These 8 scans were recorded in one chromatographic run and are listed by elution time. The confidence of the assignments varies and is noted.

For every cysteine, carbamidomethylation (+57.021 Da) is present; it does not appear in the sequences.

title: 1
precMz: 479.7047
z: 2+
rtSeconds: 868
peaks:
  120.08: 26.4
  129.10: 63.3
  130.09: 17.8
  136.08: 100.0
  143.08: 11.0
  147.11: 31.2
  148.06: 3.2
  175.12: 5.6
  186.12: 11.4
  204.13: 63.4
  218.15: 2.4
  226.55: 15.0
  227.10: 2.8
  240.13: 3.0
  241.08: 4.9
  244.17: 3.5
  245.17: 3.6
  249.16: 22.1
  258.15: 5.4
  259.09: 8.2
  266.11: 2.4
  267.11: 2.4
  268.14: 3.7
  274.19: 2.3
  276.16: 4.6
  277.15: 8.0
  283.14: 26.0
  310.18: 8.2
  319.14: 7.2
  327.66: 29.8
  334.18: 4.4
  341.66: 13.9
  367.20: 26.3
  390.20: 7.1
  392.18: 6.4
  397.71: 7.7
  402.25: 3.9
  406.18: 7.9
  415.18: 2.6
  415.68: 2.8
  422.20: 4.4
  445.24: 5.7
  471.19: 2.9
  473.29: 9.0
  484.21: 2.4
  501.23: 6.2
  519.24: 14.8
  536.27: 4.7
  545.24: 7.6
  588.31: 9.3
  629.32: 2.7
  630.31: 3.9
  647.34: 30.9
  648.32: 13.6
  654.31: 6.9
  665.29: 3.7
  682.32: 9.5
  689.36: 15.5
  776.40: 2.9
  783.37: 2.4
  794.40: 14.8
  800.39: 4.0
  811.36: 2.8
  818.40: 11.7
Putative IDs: not identified
Observed mass: 957.395 Da

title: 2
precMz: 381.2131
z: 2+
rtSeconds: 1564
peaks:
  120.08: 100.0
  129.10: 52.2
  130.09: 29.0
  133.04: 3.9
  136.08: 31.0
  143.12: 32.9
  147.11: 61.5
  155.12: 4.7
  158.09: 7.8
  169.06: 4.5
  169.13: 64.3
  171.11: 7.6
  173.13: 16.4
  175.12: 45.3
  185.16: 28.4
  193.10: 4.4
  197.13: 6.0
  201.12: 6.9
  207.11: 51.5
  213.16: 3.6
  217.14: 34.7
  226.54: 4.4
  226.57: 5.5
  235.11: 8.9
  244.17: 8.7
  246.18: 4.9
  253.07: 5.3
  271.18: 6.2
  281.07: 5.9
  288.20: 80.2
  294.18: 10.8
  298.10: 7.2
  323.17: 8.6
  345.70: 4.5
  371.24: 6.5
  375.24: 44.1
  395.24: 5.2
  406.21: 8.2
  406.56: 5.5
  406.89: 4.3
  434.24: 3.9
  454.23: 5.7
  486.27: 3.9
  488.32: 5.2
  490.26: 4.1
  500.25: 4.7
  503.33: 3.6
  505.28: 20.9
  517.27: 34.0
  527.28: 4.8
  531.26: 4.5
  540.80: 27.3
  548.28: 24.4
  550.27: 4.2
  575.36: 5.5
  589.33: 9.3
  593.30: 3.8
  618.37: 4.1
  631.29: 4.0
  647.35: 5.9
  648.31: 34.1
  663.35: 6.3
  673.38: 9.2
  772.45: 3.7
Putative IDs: {"EGSISLR": 0.85}
Formula: C31H56N10O12
Observed mass: 760.412 Da
Stretches of unproven order: E1-G2
Matched peaks: 158.09 = y1-17, 169.06 = b2-18, 175.12 = y1, 271.18 = y2-17, 288.20 = y2, 375.24 = y3, 488.32 = y4, 575.36 = y5

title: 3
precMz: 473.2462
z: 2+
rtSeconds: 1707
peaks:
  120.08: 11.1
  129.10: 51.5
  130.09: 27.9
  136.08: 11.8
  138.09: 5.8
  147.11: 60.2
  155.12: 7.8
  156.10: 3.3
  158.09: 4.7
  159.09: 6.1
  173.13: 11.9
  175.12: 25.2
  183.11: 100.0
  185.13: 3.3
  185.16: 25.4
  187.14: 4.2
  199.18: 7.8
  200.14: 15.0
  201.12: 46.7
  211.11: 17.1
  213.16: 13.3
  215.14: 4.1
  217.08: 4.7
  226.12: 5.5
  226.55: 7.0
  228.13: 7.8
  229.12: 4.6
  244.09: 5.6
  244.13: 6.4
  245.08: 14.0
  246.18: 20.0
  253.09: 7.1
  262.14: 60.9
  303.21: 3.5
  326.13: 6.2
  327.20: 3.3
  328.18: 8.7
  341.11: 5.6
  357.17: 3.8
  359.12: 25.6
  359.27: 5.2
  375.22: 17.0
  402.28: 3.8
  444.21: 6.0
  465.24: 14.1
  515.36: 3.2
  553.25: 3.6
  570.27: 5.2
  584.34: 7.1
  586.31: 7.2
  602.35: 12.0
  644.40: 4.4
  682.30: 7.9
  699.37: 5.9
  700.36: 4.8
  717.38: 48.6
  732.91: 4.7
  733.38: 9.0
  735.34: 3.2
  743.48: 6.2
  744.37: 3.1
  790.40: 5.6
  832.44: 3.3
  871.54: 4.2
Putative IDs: {"EVDENLVK": 0.90}
Formula: C40H68N10O16
Observed mass: 944.478 Da
Stretches of unproven order: E1-V2, E4-N5
Matched peaks: 129.10 = y1-18, 130.09 = y1-17, 147.11 = y1, 201.12 = a2, 211.11 = b2-18, 229.12 = b2, 246.18 = y2, 326.13 = b3-18, 327.20 = int(NLV), 341.11 = int(DEN-18), 359.12 = int(DEN), 359.27 = y3, 584.34 = y5-18, 602.35 = y5, 682.30 = b6-18, 699.37 = y6-18, 700.36 = y6-17, 717.38 = y6

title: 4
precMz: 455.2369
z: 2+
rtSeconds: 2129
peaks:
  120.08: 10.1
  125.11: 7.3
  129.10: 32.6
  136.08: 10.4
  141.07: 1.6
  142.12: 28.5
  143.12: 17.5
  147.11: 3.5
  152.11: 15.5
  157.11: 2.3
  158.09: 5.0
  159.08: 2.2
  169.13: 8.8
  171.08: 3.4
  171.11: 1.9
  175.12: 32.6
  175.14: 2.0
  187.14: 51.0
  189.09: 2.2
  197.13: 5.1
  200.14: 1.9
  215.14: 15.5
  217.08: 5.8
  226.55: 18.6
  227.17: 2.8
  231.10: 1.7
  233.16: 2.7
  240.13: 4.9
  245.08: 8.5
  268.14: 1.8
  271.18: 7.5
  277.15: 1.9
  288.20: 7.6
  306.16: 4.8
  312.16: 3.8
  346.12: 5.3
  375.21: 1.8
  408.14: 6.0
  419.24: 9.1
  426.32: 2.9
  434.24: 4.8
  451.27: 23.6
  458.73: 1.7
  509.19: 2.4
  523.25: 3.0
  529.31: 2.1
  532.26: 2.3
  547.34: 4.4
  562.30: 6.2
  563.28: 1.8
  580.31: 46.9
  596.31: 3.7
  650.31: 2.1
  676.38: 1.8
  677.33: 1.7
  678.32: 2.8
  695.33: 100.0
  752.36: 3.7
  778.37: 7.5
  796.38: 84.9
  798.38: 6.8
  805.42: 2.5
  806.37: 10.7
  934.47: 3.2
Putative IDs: {"LTDEYLR": 0.98}
Formula: C40H64N10O14
Observed mass: 908.459 Da
Stretches of unproven order: none
Matched peaks: 136.08 = imm Y, 157.11 = y1-18, 158.09 = y1-17, 175.12 = y1, 187.14 = a2, 189.09 = int(TD-28), 197.13 = b2-18, 215.14 = b2, 217.08 = int(TD), 245.08 = int(DE), 271.18 = y2-17, 277.15 = int(YL), 288.20 = y2, 312.16 = b3-18, 346.12 = int(TDE), 408.14 = int(DEY), 434.24 = y3-17, 451.27 = y3, 509.19 = int(TDEY), 562.30 = y4-18, 563.28 = y4-17, 580.31 = y4, 677.33 = y5-18, 695.33 = y5, 778.37 = y6-18, 796.38 = y6
Another precursor seems to contribute: GLKEEEEKLMR (3+), giving 171.11 = b2, 306.16 = y2, 419.24 = y3, 547.34 = y4, 676.38 = y5, 805.42 = y6, 934.47 = y7

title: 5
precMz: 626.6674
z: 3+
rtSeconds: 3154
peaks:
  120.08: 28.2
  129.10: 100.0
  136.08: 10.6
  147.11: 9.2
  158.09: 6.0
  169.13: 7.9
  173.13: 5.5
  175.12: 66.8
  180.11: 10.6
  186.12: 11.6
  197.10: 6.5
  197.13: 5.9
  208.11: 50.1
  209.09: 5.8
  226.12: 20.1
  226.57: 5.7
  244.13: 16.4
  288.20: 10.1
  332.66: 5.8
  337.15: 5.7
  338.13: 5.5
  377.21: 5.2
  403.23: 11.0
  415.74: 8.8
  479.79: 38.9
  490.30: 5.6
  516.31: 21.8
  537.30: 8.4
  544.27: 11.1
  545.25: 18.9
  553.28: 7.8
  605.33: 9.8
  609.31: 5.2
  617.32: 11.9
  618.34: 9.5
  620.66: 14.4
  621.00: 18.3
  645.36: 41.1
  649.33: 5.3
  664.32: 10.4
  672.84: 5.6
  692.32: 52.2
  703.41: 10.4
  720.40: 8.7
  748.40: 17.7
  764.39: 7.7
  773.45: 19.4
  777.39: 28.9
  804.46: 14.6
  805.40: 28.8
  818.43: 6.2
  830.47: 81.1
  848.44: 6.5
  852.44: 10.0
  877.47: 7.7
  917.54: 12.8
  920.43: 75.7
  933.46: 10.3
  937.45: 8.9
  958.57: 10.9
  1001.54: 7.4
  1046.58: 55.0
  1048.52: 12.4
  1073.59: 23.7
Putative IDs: none found
Observed mass: 1876.980 Da

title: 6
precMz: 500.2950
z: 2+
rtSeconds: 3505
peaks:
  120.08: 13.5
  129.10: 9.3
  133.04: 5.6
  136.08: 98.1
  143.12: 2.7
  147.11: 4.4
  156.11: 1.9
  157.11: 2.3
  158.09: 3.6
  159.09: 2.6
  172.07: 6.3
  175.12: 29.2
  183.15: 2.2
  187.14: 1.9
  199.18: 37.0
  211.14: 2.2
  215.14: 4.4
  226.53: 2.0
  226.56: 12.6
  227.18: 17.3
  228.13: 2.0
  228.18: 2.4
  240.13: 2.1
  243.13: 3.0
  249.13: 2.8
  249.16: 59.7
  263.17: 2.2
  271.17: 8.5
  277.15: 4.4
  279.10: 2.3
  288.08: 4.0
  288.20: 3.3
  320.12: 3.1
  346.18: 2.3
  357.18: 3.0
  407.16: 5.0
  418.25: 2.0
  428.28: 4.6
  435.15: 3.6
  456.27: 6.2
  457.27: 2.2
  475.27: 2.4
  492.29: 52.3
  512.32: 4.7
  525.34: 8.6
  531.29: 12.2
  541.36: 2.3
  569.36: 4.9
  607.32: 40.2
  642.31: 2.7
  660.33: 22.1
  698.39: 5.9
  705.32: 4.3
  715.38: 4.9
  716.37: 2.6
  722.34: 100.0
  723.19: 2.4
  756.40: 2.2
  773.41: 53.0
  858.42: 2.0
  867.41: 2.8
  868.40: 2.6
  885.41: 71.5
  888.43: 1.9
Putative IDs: {"LLLENIER": 0.50, "LLLENLER": 0.15}
Observed mass: 998.575 Da
Matched peaks under the best match: 157.11 = y1-18, 158.09 = y1-17, 175.12 = y1, 199.18 = a2, 227.18 = b2, 357.18 = int(LEN), 531.29 = y4, 660.33 = y5, 773.41 = y6
Another precursor seems to contribute: IYDDGFLR (2+), giving 277.15 = b2, 288.20 = y2, 492.29 = y4, 607.32 = y5, 722.34 = y6, 885.41 = y7

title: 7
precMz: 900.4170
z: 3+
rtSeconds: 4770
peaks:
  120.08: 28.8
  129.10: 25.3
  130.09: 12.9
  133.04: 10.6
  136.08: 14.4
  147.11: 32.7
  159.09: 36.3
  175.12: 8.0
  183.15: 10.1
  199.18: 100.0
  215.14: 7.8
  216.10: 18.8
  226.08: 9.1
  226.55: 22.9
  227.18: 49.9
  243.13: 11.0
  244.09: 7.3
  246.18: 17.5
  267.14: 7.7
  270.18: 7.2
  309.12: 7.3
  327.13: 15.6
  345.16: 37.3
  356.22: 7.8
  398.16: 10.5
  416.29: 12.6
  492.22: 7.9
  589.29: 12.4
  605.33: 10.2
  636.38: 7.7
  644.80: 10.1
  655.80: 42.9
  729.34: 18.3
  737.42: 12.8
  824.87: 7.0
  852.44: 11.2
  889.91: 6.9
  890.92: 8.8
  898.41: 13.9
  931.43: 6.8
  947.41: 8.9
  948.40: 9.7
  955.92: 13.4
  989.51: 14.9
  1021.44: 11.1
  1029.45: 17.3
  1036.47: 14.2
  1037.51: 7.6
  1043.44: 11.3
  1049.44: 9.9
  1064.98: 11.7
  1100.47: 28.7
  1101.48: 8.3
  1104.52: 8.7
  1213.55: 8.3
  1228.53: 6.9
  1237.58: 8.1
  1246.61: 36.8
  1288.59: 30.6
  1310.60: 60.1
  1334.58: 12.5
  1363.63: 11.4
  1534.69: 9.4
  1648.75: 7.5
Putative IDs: unknown
Observed mass: 2698.229 Da

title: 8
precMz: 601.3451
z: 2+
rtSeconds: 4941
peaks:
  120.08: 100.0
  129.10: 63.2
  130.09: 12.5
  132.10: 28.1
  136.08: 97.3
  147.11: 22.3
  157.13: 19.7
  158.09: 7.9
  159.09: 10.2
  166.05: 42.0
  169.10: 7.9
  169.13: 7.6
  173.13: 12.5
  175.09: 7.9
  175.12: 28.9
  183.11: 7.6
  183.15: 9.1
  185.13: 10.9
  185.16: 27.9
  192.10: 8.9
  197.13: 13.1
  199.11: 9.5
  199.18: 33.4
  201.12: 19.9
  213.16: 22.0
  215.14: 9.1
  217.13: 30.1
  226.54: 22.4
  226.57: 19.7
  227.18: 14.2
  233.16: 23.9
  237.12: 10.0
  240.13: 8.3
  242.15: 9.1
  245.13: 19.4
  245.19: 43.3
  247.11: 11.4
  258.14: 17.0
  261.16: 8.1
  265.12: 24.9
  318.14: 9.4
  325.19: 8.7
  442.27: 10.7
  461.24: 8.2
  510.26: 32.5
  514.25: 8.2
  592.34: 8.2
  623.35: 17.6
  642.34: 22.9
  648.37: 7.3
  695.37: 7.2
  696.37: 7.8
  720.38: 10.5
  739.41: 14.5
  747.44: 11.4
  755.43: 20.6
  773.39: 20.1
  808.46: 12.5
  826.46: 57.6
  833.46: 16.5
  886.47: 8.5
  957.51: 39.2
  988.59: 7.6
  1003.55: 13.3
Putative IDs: {"AIKEIEAAMLI": 0.85}
Formula: C54H96N12O16S
Observed mass: 1200.676 Da
Stretches of unproven order: A1-I2, K3-E4, I5-A7
Matched peaks: 132.10 = y1, 157.13 = a2, 185.13 = b2, 227.18 = y2-18, 245.19 = y2, 442.27 = b4, 592.34 = parent-18^2+, 755.43 = b7, 808.46 = b8-18, 826.46 = b8, 957.51 = b9

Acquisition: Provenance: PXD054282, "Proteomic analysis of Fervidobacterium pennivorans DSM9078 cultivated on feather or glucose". Source species: Fervidobacterium pennivorans DSM 9078. The sample: strain: DSM 9078; genome: CP003260. Digestion: trypsin. Acquisition was done on Orbitrap Exploris 480.